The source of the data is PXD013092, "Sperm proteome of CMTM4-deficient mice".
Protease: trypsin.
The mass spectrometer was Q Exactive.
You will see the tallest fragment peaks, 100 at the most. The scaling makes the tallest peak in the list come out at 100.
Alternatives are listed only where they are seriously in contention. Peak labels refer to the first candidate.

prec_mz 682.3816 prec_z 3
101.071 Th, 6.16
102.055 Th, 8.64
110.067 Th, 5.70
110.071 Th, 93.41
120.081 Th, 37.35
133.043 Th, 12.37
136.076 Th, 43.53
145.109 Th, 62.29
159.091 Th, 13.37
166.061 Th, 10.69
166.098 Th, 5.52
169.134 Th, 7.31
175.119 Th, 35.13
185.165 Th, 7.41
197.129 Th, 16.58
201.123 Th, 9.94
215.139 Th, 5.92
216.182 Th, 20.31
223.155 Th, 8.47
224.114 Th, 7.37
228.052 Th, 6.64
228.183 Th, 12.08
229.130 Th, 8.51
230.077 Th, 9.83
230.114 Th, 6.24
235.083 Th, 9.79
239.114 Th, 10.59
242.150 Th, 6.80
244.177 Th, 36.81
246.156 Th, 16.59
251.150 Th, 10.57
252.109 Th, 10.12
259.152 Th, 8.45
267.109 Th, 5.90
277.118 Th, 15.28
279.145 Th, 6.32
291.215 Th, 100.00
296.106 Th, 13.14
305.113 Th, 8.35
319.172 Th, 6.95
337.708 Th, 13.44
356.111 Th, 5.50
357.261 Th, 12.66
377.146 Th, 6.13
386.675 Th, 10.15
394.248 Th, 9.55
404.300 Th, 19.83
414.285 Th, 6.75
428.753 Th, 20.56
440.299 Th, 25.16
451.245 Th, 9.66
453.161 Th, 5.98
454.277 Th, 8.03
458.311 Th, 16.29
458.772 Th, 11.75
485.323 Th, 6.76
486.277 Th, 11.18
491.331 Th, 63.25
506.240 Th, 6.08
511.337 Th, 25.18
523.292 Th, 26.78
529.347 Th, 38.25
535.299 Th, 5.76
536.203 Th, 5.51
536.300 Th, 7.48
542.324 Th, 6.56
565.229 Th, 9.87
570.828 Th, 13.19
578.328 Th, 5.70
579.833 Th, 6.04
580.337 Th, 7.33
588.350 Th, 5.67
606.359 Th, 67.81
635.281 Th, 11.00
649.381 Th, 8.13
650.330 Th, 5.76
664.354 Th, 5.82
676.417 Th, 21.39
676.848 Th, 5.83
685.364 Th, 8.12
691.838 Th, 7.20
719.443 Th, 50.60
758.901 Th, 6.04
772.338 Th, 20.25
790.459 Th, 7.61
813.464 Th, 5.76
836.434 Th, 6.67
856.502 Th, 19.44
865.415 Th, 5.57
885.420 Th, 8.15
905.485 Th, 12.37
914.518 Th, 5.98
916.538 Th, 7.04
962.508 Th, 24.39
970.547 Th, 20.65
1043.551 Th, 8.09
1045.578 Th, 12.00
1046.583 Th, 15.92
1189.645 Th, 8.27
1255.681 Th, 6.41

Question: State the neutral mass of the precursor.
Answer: Mass (neutral) 2044.123 Da, computed as (m/z − 1.00728) × 3.

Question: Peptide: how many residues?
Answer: Peptide length = 16 residues.

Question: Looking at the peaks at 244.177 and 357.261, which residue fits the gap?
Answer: The difference is 113.084, which corresponds to leucine or isoleucine (L/I), residue mass 113.084.

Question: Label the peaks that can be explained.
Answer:
ion	m/z
y1 +K(+144.10)	291.215
y2 +L	404.300
y3 +S	491.331
y4 +D	606.359
y5 +L	719.443
y6 +H	856.502
y6^2+	428.753
y7 +N	970.547
y8^2+ +L	542.324
y9^2+ +G	570.828
y10 +D	1255.681
y11^2+ +N	685.364
y12^2+ +F	758.901
b1 +(+144.10)-V	244.177
b2 +I	357.261
b3 +T	458.311
b4 +A	529.347
b5 +F	676.417
b6 +N	790.459
b7 +D	905.485
b8 +G	962.508
b10 +LN	1189.645
y4-H2O	588.350
y11-NH3^2+	676.848
y14-NH3^2+	836.434
b3-H2O	440.299
b4-H2O	511.337
a1	216.182
int. IT-H2O	197.129
int. SL	201.123
int. IT	215.139
int. HL-CO	223.155
int. NH-CO	224.114
int. ND	230.077
int. HL	251.150
int. NH	252.109
int. FND	377.146
imm(H)	110.071
imm(F)	120.081
cleaved tag	145.109

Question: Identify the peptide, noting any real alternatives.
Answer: (+144.10)-VITAFNDGLNHLDSLK(+144.10) (99%)

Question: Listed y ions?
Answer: y1, y2, y3, y4, y5, y6, y7, y8, y9, y10, y11 and y12.

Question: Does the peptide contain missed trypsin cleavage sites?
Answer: No missed cleavages.

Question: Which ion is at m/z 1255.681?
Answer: m/z 1255.681: y10, the last 10 residues (DGLNHLDSLK), charge 1+.

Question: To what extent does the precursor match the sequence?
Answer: A theoretical m/z of 682.3805 puts the error at +1.6 ppm.